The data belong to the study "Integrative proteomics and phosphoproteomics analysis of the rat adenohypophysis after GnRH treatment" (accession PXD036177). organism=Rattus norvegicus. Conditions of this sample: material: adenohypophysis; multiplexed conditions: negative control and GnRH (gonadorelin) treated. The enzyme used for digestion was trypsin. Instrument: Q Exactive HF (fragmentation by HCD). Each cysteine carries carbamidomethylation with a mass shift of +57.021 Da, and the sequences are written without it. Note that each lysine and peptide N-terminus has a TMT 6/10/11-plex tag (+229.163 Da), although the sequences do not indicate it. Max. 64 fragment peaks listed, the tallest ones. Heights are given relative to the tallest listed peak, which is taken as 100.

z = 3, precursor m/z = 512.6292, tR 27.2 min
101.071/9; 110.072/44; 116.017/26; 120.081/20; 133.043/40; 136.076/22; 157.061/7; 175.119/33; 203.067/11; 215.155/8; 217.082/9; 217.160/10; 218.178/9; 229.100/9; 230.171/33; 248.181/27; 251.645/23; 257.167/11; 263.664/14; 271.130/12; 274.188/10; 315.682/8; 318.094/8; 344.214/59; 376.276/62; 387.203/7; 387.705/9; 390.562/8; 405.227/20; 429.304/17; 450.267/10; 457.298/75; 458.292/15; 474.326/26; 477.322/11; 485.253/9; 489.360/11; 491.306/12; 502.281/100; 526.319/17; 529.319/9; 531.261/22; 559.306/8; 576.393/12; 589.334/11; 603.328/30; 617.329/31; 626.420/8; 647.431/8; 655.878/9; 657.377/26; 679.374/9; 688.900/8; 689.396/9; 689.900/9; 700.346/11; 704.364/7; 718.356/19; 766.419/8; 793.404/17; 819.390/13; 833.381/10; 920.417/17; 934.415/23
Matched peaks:
ion	m/z
y1 +K	376.28
y2 +T	477.32
y4 +SD	679.37
y5 +S	766.42
b3 +VEA	529.32
b4 +Q	657.38
Imm-Q	101.07
whole tag	230.17
Candidate peptides:
1) VEAQLSSDTK (90%)
Chemical formula: C60[13C]8H116N14[15N]2O23; Mass error: +3.2 ppm; Explained intensity: 14%; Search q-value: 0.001; Neutral mass: 1534.866 Da
Likely interfering peptide: NLCSDDTPMVR (3+, m/z 512.92): y1 175.12, y2 274.19, y3 405.23, b2 457.30, y4 502.28, y5 603.33, b3 617.33, b4 704.36, y6 718.36, b5 819.39, y7 833.38, y8 920.42, b6 934.42